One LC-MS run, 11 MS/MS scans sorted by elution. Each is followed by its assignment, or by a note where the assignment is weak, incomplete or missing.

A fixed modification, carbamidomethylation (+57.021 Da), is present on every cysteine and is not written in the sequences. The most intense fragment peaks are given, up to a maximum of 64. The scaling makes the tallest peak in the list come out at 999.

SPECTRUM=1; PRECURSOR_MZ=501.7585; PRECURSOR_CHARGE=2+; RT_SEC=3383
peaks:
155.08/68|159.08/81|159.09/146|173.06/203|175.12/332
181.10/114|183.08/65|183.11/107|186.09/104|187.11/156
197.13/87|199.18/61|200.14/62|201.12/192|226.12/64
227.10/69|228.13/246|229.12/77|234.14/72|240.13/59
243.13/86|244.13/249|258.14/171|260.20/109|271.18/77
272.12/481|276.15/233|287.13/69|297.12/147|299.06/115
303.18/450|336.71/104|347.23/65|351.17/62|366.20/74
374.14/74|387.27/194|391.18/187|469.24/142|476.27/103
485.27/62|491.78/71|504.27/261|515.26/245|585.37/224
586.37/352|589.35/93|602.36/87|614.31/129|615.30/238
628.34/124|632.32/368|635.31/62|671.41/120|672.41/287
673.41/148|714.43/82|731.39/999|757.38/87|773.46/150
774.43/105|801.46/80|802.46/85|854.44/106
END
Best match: DGVVQLDEK
Certainty: almost certain, 99%
Share of listed intensity explained: 36% | Observed mass: 1001.502 Da
Annotation: 731.39 y6, 272.12 b3, 632.32 y5, 504.27 y4, 244.13 a3, 615.30 y5-NH3, 276.15 y2, 173.06 b2, 391.18 y3, 258.14 y2-H2O, 614.31 y5-H2O, 366.20 y6 2+

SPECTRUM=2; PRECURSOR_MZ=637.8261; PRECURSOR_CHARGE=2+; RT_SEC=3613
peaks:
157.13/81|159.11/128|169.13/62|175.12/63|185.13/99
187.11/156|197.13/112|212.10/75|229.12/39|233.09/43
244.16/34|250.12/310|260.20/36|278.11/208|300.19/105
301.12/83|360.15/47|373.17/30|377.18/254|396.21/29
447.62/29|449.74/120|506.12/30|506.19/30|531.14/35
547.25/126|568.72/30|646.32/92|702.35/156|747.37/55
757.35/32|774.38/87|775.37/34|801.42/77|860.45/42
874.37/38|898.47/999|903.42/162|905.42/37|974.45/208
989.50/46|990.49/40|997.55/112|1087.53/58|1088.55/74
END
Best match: NYVPVGAEQAAR
Certainty: more likely than not, 80%
Observed mass: 1273.638 Da
Annotation: 898.47 y9, 250.12 a2, 377.18 b3, 278.11 b2, 702.35 y7, 449.74 y9 2+, 197.13 int(VP), 997.55 y10, 801.42 y8, 175.12 y1, 169.13 int(VP-CO), 360.15 b3-NH3

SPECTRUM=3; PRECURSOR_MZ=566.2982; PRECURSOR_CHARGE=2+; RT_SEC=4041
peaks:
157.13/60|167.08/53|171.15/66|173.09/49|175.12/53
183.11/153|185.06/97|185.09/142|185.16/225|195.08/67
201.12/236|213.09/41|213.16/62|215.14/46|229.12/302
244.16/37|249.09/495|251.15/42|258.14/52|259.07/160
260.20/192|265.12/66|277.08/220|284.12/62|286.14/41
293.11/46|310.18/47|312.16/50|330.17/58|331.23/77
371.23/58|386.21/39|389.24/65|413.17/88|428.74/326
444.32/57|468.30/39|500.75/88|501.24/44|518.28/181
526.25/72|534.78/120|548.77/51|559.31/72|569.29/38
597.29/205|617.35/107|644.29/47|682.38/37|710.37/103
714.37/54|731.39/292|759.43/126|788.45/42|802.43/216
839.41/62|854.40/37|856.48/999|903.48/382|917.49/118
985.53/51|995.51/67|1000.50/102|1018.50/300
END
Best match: LDTANVEEIK
Certainty: almost certain, 99%
Share of listed intensity explained: 37% | Observed mass: 1130.582 Da
Annotation: 903.48 y8, 229.12 b2, 1018.50 y9, 731.39 y6, 201.12 a2, 802.43 y7, 597.29 b6-NH3, 260.20 y2, 518.28 y4, 617.35 y5, 1000.50 y9-H2O, 500.75 y9-H2O 2+, 389.24 y3, 371.23 y3-H2O, 330.17 b3, 714.37 y6-NH3, 312.16 b3-H2O, 501.24 y9-NH3 2+, 386.21 int(TANV)

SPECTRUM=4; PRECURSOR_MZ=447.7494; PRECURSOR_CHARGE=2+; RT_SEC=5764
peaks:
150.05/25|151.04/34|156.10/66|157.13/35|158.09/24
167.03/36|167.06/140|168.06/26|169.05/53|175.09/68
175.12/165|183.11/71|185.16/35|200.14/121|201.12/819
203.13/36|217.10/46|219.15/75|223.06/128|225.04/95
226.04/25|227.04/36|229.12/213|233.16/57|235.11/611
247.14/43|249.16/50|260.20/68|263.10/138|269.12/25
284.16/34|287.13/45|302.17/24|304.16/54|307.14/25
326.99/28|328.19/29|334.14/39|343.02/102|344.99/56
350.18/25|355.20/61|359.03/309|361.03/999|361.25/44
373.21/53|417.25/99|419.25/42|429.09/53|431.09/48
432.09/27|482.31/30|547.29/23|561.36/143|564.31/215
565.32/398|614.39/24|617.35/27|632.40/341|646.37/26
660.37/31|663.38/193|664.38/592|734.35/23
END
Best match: DFALSTLK
Certainty: less likely, 35%
Observed mass: 893.484 Da
Annotation: 235.11 a2, 632.40 y6, 561.36 y5, 263.10 b2, 260.20 y2, 361.25 y3, 334.14 b3, 614.39 y6-H2O

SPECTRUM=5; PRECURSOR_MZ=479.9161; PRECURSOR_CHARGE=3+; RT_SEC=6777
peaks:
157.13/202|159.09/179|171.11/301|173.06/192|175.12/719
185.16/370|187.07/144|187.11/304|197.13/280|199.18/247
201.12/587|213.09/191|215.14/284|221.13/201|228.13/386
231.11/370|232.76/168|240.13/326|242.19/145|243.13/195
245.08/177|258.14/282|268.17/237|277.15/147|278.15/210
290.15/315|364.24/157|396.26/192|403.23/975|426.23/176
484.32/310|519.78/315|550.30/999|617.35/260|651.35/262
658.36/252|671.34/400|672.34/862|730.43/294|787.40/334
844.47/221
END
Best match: KPGIFDETFLDR
Certainty: almost certain, 99%
Share of listed intensity explained: 33% | Observed mass: 1436.726 Da
Annotation: 550.30 y4, 403.23 y3, 175.12 y1, 787.40 b7, 290.15 y2, 651.35 y5, 658.36 b6, 268.17 int(PGI), 396.26 b4

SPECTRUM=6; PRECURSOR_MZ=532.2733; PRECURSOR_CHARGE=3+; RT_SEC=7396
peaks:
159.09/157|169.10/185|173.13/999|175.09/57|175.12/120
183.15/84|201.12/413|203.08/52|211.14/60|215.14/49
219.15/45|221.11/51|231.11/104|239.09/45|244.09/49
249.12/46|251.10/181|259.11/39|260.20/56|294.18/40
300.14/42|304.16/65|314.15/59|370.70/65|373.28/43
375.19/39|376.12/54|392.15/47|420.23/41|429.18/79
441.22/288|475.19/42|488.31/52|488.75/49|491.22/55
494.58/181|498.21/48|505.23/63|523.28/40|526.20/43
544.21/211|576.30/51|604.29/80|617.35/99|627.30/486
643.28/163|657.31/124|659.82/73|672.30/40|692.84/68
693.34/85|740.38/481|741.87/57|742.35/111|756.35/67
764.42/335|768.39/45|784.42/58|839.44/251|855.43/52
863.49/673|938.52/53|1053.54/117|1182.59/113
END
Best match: IPAMEDVVLWHER
Certainty: almost certain, 99%
Share of listed intensity explained: 44% | Observed mass: 1593.798 Da
Annotation: 627.30 y4, 740.38 y5, 441.22 y3, 839.44 y6, 544.21 int(PAMED), 494.58 y12 3+, 643.28 int(PAMEDV), 159.09 immonium W, 175.12 y1, 1053.54 y8, 1182.59 y9, 693.34 y11 2+ isotope, 183.15 a2, 429.18 int(PAME), 692.84 y11 2+, 756.35 b7, 304.16 y2, 370.70 y5 2+, 211.14 b2, 314.15 y4 2+, 376.12 int(MED), 938.52 y7, 855.43 b8, 221.11 y3 2+, 475.19 int(MEDV), 300.14 int(PAM), 420.23 y6 2+

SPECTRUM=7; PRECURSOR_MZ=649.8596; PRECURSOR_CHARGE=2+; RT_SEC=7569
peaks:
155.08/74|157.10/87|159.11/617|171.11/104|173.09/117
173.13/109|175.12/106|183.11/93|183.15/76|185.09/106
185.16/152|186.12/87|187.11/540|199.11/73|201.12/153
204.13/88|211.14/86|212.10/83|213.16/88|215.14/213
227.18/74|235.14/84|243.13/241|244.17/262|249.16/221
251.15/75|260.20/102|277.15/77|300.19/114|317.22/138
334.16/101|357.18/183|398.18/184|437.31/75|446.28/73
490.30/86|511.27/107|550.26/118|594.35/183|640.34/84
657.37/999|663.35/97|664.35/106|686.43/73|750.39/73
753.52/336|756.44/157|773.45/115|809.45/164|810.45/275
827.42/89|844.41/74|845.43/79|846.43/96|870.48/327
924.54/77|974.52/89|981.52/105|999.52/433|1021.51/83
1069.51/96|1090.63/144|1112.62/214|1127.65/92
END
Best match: SVIENVPNWLK
Certainty: almost certain, 99%
Share of listed intensity explained: 43% | Observed mass: 1297.705 Da
Annotation: 657.37 y5, 159.11 a2, 187.11 b2, 999.52 y8, 870.48 y7, 1112.62 y9, 398.18 int(PNW), 357.18 int(IEN), 756.44 y6, 300.19 b3, 511.27 int(PNWL), 981.52 y8-H2O, 260.20 y2, 640.34 y5-NH3, 1021.51 b9-H2O, 446.28 y3

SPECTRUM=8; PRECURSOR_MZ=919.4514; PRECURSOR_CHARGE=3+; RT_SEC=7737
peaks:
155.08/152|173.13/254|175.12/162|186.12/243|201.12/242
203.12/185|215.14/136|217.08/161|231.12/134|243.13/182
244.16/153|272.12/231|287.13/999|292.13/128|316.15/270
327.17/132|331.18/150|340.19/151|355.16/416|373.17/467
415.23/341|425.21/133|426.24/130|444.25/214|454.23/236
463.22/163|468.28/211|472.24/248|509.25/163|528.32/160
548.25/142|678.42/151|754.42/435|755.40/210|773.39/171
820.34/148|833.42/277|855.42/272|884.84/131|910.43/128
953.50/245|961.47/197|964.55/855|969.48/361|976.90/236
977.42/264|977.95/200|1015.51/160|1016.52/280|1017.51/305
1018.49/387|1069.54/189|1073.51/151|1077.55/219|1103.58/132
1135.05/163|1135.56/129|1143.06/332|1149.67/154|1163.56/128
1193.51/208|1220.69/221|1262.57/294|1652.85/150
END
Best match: VGDTVM(ox)SISWEDAEAGKPLPEIKPGN
Certainty: highly likely, 90%
Share of listed intensity explained: 46% | Observed mass: 2755.332 Da
Annotation: 287.13 y3, 964.55 y9, 373.17 b4, 754.42 y7, 355.16 b4-H2O, 969.48 y18 2+, 415.23 y4, 1143.06 y21 2+, 1017.51 y19-NH3 2+, 316.15 int(DTV), 472.24 b5, 454.23 b5-H2O, 272.12 b3, 1220.69 y12, 444.25 a5, 468.28 int(PEIK), 1069.54 y20 2+, 528.32 y5, 1149.67 y11, 678.42 int(PLPEIK), 340.19 int(LPE)

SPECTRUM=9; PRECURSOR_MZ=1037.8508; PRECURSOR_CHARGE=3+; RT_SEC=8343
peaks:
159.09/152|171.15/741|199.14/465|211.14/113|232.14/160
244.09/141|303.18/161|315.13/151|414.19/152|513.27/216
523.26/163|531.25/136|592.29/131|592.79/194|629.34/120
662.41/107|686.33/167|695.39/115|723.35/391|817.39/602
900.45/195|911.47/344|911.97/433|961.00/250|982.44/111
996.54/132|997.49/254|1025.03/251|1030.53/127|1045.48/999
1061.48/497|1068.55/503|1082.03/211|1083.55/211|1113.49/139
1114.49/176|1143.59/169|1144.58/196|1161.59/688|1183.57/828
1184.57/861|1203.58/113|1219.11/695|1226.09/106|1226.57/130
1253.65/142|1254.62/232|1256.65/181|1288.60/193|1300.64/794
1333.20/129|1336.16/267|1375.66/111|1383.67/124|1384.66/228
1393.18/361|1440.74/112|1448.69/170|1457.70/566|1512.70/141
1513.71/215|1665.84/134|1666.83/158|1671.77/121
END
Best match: ALAAGASAVM(ox)LGNLLAGTEEAPGETIYYQGR isolated at M+1
Certainty: about even, 55%
Could also be: ALAAGASAVM(ox)LGN(deam)LLAGTEEAPGETIYYQGR (less likely, 35%)
The 1 Da shift has two readings: isotope or deamidation.
Observed mass: 3110.531 Da (M+1 peak)
Annotation, assuming the first: 1184.57 y10 isotope, 1183.57 y10, 1254.62 y11, 1384.66 y12 isotope, 1513.71 y13 isotope, 900.45 y7, 592.79 y10 2+ isotope, 1256.65 b14, 1143.59 b13, 686.33 y5, 523.26 y4, 232.14 y2, 1512.70 y13, 592.29 y10 2+, 1383.67 y12

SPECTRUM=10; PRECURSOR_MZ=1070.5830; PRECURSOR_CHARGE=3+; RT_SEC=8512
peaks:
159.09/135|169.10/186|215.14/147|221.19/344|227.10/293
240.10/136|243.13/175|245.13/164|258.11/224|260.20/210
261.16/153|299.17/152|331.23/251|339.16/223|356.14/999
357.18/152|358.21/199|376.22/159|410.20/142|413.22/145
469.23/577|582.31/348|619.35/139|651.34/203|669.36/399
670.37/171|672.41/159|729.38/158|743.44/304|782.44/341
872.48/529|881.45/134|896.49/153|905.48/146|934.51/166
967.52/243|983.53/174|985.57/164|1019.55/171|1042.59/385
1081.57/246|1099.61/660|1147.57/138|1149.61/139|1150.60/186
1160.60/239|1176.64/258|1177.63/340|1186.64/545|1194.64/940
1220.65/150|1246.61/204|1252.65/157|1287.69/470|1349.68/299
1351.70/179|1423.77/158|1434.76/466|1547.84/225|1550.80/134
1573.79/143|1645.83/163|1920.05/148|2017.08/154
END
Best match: EQVAQLINANIPEEIIFTSGGIEANNLAIK
Certainty: highly likely, 90%
Share of listed intensity explained: 71% | Observed mass: 3208.727 Da
Annotation: 356.14 int(PEE), 1194.64 b11, 1099.61 y11, 469.23 int(IPEE), 1186.64 y12, 872.48 y8, 1287.69 y13, 1434.76 y14, 669.36 b6, 1042.59 y10, 582.31 int(PEEII), 782.44 b7, 1177.63 b11-NH3, 743.44 y7, 227.10 int(PE), 1176.64 b11-H2O, 331.23 y3, 1081.57 b10, 967.52 b9, 1547.84 y15, 258.11 b2, 339.16 b3-H2O, 260.20 y2, 651.34 b6-H2O, 243.13 int(EI), 985.57 y9, 1645.83 b15-NH3, 672.41 y6, 729.38 int(PEEIIF), 896.49 b8, 261.16 int(IF), 357.18 b3, 299.17 int(QVA), 215.14 int(EI-CO), 413.22 int(INAN), 410.20 b4-H2O, 240.10 b2-H2O

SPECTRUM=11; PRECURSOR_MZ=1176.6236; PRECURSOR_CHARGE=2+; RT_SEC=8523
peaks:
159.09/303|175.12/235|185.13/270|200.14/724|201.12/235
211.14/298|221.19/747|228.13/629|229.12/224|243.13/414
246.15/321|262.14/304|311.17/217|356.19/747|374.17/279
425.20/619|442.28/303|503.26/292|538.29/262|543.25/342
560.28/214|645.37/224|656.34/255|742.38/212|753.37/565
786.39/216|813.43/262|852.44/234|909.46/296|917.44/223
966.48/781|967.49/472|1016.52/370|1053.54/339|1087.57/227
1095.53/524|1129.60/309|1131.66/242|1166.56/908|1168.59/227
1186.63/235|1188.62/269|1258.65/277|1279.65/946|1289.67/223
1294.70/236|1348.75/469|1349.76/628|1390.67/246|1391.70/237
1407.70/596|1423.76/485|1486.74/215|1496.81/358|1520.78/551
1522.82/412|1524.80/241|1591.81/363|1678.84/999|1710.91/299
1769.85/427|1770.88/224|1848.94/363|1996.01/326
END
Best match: NIQFGISALQIAEGGVSQIYDK isolated at M+1
Certainty: highly likely, 90%
Share of listed intensity explained: 55% | Observed mass: 2351.233 Da (M+1 peak)
Annotation: 1678.84 y16, 1279.65 y12, 1166.56 y11, 966.48 y9, 356.19 b3, 200.14 a2, 228.13 b2, 425.20 y3, 1407.70 y13, 753.37 y6, 1520.78 y14, 1095.53 y10, 1591.81 y15, 1848.94 y18, 543.25 b5-NH3, 1053.54 y20-H2O 2+, 1996.01 y19, 262.14 y2, 909.46 y8, 503.26 b4, 185.13 int(AL), 538.29 y4, 813.43 b8-H2O, 656.34 b6-NH3, 1390.67 y13-NH3, 201.12 int(IS), 852.44 y7, 560.28 b5, 742.38 b7-H2O

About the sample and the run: Source species: Aquifex aeolicus. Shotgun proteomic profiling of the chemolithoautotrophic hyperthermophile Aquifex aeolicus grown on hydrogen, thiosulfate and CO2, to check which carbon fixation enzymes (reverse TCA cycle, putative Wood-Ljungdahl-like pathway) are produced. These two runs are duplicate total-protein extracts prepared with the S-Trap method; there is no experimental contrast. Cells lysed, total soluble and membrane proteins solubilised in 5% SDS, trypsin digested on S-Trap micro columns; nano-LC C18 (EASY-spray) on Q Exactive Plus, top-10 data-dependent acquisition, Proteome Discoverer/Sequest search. Sample conditions: strain: VF5; material: cells; medium: SME mineral medium with thiosulfate under H2/CO2; time: late exponential phase; extract: total protein extract (5% SDS), S-Trap digestion. enzyme=trypsin. The method of fragmentation was HCD.